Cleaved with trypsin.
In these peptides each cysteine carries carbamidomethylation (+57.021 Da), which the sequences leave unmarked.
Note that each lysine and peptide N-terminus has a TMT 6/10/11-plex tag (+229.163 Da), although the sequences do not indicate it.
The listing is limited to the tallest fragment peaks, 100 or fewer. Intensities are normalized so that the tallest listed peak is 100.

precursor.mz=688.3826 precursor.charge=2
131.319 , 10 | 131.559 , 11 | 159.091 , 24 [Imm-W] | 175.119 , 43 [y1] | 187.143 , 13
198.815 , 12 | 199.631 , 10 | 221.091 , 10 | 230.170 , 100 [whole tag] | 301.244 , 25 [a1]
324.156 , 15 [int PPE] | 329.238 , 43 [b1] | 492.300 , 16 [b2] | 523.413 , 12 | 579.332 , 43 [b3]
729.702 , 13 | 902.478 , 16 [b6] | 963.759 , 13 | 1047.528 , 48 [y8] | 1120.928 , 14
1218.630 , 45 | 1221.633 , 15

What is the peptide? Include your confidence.
#1 VYSPPEWIR | very high

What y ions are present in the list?
y1 and y8.

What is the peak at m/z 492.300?
The identity of the m/z 492.300 peak is b2: the first 2 residues (VY), charge 1+.